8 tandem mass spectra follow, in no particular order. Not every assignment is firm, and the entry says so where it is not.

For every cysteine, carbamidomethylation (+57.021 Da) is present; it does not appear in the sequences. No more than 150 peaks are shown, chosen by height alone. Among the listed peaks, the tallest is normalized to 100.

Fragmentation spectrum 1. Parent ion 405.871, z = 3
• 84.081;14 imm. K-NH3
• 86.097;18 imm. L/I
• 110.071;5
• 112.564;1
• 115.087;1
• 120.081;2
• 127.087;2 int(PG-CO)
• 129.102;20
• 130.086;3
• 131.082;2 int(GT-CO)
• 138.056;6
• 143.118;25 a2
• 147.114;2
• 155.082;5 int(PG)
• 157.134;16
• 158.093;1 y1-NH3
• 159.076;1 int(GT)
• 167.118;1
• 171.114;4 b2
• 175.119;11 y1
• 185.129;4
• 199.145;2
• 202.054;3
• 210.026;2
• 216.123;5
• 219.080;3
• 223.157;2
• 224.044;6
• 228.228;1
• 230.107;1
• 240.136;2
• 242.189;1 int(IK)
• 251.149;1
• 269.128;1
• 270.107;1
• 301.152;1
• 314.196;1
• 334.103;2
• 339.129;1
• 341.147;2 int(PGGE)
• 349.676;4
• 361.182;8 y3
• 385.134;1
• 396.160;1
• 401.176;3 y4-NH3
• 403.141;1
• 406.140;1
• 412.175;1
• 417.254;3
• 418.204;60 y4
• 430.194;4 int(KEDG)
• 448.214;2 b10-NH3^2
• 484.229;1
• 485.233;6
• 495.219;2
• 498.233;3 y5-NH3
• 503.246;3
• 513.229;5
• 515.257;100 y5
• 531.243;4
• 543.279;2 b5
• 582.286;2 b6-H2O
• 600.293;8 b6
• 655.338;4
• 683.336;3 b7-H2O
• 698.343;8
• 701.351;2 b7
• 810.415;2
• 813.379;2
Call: GIKEDGTPGGER
Assignment confidence: 99%
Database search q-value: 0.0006

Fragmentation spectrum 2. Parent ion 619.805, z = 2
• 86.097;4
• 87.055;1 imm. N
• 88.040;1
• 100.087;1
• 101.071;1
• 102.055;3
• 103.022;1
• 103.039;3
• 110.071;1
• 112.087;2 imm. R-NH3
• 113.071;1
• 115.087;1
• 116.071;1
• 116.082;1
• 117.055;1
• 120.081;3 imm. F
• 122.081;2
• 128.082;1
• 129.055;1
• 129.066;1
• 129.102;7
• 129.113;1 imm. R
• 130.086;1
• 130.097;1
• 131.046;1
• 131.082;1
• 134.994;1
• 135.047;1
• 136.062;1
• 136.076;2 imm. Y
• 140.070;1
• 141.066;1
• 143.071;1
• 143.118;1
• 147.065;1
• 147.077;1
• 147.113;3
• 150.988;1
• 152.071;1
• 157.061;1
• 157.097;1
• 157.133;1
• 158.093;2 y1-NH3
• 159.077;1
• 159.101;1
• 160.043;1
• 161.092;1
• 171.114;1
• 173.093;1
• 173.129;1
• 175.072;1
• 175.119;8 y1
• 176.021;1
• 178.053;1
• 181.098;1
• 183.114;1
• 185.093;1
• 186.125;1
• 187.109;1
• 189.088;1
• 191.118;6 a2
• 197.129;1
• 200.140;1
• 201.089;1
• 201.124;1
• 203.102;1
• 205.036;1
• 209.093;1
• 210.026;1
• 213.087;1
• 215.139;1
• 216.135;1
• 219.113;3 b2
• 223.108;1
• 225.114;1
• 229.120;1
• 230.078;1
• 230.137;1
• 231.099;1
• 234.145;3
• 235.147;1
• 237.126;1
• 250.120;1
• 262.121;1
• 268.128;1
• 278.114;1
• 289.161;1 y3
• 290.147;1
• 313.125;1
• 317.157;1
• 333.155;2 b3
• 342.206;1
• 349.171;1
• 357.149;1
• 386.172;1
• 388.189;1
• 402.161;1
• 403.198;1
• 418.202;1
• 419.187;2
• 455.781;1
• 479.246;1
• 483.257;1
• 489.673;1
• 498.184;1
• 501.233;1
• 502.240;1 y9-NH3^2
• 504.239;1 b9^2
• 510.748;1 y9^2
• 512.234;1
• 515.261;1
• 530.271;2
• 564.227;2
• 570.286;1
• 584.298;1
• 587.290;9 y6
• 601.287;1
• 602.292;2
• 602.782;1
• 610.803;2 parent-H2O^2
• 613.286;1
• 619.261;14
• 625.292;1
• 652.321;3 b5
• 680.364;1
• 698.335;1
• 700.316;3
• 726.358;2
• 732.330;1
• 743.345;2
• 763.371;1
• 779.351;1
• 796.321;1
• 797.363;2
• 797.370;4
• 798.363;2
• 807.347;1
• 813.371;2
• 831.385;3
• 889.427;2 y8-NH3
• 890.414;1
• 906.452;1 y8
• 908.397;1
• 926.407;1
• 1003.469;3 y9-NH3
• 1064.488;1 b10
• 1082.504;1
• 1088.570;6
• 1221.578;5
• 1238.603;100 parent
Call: AFNYRPSNGGR
Assignment confidence: 99%
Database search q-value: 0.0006

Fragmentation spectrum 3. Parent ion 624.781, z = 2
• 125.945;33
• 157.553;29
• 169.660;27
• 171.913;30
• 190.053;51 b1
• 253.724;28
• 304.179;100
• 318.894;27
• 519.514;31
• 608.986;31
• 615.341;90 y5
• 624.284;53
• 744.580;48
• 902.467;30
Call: (ac)-M(ox)NQSDPQDKK
Assignment confidence: 60%

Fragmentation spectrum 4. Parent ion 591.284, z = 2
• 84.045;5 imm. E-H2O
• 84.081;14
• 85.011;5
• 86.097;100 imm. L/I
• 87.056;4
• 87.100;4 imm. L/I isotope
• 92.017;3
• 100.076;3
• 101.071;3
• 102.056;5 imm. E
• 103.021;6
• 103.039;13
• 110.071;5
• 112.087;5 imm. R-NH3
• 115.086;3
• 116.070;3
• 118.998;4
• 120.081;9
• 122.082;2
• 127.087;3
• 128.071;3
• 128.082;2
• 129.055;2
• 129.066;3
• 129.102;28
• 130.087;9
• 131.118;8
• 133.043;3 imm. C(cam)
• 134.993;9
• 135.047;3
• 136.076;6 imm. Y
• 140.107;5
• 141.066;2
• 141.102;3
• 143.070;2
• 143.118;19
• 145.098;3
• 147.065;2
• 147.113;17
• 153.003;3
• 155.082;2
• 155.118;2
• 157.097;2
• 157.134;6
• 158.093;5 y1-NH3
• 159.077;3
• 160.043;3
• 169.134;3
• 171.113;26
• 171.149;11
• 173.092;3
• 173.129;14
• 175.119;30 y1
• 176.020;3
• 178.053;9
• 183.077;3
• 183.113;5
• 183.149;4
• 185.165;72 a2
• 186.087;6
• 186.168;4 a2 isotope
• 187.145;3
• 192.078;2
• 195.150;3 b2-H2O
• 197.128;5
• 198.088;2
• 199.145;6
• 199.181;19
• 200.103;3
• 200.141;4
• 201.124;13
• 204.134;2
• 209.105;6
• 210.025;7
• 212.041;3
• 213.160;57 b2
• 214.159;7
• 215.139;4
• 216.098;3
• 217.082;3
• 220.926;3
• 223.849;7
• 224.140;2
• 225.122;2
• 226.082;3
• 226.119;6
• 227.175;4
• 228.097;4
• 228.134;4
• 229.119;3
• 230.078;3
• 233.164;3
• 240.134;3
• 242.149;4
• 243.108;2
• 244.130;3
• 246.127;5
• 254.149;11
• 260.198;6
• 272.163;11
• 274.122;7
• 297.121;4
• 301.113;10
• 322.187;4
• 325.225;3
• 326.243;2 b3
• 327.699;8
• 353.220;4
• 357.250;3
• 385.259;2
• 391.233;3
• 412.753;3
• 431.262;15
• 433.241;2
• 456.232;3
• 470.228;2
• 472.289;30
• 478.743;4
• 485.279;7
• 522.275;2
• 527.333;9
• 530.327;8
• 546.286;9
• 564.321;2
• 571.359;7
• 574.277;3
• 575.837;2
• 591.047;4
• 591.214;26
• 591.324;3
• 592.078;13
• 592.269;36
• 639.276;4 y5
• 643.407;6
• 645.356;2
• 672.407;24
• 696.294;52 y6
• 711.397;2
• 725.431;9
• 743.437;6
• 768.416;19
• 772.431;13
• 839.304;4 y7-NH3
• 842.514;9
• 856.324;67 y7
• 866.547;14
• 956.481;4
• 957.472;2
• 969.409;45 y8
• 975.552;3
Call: LVICGGYDER
Assignment confidence: 99%
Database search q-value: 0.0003

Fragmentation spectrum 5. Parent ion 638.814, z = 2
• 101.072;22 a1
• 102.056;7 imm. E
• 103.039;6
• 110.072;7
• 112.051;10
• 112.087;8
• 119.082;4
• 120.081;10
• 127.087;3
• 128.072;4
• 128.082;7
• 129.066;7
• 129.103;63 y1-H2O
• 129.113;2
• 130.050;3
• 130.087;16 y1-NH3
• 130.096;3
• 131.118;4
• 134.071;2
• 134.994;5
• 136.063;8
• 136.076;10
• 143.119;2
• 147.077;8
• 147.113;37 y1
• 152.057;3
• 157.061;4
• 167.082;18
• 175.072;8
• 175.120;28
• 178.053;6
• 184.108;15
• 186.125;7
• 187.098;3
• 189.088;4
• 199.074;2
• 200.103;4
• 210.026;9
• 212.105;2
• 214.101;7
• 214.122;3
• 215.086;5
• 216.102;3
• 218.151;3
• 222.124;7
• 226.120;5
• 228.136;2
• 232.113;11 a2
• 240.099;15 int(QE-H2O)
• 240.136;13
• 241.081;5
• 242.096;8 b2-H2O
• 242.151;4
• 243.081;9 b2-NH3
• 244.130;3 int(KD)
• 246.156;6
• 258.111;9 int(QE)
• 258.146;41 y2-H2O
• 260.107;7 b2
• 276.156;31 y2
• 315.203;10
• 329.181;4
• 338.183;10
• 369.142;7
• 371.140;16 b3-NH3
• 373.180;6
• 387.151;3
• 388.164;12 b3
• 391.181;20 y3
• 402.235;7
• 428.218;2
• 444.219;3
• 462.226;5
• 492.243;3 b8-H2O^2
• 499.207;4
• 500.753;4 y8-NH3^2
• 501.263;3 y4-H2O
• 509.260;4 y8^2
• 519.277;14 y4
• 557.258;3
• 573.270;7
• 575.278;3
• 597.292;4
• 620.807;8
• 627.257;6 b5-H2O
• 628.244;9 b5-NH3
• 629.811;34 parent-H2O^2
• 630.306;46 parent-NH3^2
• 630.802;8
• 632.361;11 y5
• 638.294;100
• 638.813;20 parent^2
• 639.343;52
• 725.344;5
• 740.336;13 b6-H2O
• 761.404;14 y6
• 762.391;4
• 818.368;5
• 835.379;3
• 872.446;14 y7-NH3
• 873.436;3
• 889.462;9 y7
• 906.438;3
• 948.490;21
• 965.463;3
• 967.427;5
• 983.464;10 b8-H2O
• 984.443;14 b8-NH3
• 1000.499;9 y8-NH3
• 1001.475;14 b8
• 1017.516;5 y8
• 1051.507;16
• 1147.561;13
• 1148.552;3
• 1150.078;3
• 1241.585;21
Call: QMQQELKDEK
Assignment confidence: 99%
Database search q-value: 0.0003

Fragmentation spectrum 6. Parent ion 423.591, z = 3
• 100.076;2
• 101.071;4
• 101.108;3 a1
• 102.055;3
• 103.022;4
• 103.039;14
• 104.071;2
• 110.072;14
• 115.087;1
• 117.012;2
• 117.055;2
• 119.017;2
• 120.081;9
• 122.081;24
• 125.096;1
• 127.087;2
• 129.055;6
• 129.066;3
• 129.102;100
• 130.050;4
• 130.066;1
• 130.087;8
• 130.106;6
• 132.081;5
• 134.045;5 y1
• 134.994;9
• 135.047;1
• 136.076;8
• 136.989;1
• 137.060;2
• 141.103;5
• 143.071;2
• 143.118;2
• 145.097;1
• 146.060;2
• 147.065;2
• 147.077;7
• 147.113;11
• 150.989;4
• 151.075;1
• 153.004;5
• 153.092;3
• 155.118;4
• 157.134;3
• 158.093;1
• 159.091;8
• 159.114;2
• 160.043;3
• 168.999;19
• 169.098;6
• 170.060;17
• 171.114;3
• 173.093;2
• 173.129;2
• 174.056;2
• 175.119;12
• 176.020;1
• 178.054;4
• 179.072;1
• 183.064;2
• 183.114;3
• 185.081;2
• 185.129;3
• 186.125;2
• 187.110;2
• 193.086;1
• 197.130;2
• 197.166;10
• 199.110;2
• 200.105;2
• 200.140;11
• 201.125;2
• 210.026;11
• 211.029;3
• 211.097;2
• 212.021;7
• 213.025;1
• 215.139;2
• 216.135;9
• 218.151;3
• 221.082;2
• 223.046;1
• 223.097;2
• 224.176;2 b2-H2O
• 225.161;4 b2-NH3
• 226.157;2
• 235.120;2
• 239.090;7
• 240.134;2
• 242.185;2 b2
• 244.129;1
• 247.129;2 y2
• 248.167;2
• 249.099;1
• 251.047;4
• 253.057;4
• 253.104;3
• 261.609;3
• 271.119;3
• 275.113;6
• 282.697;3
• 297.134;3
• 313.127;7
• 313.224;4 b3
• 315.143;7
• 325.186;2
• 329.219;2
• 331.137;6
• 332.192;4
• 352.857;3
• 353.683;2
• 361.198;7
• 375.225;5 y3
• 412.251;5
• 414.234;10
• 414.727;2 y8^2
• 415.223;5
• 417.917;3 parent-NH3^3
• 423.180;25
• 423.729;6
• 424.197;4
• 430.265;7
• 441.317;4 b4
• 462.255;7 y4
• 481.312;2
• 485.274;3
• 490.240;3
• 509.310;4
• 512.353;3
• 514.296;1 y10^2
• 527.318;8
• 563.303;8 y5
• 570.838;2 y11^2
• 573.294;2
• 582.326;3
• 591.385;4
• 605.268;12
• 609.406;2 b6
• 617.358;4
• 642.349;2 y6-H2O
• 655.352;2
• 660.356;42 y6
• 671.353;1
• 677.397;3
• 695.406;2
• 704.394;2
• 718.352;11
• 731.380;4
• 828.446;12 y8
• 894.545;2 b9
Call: KLAKPAPTSKLD
Assignment confidence: 99%
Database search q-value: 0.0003

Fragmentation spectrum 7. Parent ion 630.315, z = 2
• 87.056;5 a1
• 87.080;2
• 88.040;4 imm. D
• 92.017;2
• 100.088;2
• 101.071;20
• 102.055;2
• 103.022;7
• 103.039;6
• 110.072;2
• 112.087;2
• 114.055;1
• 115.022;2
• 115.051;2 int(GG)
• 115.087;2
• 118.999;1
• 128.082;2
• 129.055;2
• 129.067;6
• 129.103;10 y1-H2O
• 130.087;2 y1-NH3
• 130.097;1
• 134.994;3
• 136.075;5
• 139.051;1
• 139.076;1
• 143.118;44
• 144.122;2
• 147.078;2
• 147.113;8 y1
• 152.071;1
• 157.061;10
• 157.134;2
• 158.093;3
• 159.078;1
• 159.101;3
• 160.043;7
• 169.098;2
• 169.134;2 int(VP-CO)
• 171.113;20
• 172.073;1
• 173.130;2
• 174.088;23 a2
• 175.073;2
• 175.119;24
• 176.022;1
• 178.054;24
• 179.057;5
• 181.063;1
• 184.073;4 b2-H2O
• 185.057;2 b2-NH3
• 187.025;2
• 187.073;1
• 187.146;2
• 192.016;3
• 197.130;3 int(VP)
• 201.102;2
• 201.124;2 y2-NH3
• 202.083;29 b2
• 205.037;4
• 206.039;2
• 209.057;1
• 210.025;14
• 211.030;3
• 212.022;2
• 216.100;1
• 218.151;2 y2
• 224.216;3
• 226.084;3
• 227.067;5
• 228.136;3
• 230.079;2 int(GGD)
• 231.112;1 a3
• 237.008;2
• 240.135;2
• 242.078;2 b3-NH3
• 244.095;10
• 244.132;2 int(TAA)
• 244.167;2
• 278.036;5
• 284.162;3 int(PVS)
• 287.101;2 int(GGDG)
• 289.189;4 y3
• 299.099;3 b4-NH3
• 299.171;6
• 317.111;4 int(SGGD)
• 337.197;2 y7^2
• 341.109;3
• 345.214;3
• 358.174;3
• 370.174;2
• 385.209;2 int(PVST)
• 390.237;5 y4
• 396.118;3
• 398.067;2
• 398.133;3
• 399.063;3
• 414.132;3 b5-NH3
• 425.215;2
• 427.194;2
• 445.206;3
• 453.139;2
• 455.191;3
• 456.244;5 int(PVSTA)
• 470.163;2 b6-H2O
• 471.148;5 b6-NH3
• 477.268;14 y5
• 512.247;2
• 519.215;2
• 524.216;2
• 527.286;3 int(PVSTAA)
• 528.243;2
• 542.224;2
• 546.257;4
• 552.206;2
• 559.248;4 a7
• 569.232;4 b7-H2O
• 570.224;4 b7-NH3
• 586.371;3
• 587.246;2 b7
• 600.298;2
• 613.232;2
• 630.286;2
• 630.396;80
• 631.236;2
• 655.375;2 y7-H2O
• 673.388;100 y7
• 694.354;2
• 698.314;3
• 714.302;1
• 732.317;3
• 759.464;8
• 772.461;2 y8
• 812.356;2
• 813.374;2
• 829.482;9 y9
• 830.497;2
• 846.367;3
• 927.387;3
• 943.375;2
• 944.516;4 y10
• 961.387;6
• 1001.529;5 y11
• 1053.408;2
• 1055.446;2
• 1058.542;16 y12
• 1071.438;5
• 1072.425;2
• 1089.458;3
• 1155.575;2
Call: NSGGDGVPVSTAAK
Assignment confidence: 99%
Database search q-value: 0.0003

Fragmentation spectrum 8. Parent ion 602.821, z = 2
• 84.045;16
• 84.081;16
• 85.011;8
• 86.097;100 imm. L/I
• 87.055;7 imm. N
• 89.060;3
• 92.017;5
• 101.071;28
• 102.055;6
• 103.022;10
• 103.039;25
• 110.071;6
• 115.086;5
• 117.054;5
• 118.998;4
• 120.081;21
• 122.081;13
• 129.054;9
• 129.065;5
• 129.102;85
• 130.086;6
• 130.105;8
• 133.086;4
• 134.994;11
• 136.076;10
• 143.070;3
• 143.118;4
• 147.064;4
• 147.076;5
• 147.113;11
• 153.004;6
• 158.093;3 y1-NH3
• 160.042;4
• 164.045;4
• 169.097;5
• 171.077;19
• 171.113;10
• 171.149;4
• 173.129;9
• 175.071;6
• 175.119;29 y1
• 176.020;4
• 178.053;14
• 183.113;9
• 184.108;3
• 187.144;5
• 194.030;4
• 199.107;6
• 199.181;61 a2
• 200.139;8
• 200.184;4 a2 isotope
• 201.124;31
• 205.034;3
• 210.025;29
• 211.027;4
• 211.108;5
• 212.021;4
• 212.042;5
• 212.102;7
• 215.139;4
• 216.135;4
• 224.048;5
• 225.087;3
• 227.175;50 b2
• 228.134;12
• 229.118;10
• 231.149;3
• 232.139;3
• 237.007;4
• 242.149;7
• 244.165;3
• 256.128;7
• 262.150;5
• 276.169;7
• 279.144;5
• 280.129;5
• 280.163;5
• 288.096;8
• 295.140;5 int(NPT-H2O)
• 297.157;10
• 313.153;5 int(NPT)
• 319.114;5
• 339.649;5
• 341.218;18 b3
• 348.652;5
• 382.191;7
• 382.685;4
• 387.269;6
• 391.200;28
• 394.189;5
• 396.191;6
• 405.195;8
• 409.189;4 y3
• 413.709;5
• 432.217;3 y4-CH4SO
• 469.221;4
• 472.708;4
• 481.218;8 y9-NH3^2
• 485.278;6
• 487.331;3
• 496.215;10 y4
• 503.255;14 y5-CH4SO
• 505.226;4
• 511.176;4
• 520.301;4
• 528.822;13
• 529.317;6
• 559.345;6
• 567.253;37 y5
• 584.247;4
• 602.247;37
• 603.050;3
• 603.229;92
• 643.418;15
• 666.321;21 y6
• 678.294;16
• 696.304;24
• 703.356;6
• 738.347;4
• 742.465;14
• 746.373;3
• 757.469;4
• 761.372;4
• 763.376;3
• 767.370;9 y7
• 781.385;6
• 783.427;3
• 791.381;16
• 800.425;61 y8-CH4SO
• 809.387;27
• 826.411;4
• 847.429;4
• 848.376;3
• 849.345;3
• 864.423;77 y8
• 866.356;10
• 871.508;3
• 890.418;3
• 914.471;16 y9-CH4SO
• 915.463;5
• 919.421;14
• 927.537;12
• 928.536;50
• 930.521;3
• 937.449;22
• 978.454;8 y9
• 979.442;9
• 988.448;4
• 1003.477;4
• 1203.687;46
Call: LLNPTVASSM(ox)R
Assignment confidence: 99%
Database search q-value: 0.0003

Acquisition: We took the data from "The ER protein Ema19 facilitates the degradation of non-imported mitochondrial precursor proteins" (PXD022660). Organisms in this study: Chlamydomonas reinhardtii and Saccharomyces cerevisiae. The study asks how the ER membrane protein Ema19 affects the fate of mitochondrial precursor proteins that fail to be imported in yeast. Digestion enzyme: trypsin. Which instrument? Q Exactive HF. Fragment m/z values are singly charged equivalents where a charge could be assigned, and as recorded otherwise.